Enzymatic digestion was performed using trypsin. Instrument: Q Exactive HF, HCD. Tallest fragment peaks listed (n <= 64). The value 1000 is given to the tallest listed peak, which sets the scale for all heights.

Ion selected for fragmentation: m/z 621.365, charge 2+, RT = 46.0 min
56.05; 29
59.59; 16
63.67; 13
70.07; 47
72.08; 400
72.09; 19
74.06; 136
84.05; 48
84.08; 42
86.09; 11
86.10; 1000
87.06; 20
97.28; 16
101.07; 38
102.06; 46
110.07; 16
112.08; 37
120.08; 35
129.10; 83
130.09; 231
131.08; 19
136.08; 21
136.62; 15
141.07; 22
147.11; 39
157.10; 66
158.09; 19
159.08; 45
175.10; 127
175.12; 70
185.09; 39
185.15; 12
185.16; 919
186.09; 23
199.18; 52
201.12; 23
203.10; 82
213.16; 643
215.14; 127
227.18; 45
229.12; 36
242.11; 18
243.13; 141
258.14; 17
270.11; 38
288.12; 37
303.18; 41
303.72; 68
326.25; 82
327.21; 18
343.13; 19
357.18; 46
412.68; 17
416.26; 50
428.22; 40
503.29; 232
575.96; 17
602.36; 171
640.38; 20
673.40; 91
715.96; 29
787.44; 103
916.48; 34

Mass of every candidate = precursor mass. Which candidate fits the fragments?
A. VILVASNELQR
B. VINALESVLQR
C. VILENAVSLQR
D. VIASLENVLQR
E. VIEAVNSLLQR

C

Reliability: very strong, 99%
Assignments: 86.10 [imm L/I], 185.16 [a2], 213.16 [b2], 72.08 [imm V], 503.29 [y4], 602.36 [y5], 243.13 [internal LE], 215.14 [internal LE-28], 787.44 [y7], 673.40 [y6], 326.25 [b3], 175.12 [y1], 199.18 [internal IL-28], 416.26 [y3], 84.05 [imm E-18], 357.18 [internal LEN], 102.06 [imm E], 227.18 [internal IL], 303.18 [y2], 428.22 [internal LENA], 101.07 [imm Q], 916.48 [y8], 201.12 [internal SL], 186.09 [internal NA], 87.06 [imm N], 158.09 [y1-17], 258.14 [internal AVS]